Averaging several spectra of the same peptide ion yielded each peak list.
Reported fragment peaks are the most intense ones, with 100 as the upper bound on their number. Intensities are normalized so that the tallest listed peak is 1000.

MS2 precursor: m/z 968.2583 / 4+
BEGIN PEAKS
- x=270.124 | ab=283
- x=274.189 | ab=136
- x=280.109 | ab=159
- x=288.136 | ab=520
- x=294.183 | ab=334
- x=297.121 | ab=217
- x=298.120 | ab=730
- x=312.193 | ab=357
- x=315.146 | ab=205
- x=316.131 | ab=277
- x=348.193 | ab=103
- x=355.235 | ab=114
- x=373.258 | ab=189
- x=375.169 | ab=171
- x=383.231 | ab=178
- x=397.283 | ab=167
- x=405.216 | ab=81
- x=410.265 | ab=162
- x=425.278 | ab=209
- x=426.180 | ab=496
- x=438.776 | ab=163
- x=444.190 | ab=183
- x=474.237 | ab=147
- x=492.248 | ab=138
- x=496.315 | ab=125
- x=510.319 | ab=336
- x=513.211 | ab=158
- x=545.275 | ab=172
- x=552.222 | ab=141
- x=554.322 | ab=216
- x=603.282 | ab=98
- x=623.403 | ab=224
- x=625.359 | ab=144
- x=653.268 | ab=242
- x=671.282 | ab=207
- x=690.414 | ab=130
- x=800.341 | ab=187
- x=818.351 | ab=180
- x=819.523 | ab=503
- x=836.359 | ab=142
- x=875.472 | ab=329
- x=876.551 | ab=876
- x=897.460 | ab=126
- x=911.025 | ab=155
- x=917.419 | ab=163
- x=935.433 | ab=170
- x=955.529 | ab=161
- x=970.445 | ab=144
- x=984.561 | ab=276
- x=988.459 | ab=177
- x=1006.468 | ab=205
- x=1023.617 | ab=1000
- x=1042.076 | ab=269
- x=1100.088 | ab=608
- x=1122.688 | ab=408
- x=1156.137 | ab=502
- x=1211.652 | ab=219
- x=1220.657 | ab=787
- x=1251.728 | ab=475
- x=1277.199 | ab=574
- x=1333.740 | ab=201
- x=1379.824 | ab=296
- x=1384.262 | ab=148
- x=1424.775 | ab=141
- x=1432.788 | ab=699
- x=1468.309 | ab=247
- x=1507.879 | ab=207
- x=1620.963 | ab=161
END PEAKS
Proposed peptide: EWQSGTFVAPTLIELDDFAELQKEVFGPVLHVVR [high]
Modifications: none
Molecular formula: C180H273N43O52
Monoisotopic mass: 3869.0040 Da
Share of listed intensity explained: 79%
Cleavages seen: 25 of 33
From protein: Bifunctional protein PutA (putA, P09546)
Residues: 995-1028
Organism: Escherichia coli
Order not shown by the fragments: E1-W2, S4-F7, L15-D16, A19-E20, P28-V29, V33-R34
Peaks accounted for:
- 274.189: y2
- 288.136: a2
- 294.183: internal-PTL-18
- 298.120: b2-18
- 312.193: internal-PTL
- 315.146: internal-WQ
- 316.131: b2
- 348.193: internal-TFV
- 373.258: y3
- 383.231: internal-APTL
- 405.216: internal-GTFV
- 410.265: y7^2
- 425.278: internal-PTLI
- 426.180: b3-18
- 438.776: y8^2
- 444.190: b3
- 510.319: y4
- 513.211: b4-18
- 554.322: internal-PTLIE
- 623.403: y5
- 671.282: b6-18
- 690.414: y12^2
- 818.351: b7-18
- 819.523: y7
- 836.359: b7
- 876.551: y8
- 911.025: y16^2
- 917.419: b8-18
- 935.433: b8
- 955.529: y25^3
- 984.561: y17^2
- 988.459: b9-18
- 1006.468: b9
- 1023.617: y9
- 1042.076: y18^2
- 1122.688: y10
- 1156.137: y20^2
- 1211.652: y21-18^2
- 1220.657: y21^2
- 1251.728: y11
- 1277.199: y22^2
- 1333.740: y23^2
- 1379.824: y12
- 1384.262: y24^2
- 1432.788: y25^2
- 1468.309: y26^2
- 1507.879: y13
- 1620.963: y14

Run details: The biological material was derived from Escherichia coli. The fragmentation method was HCD.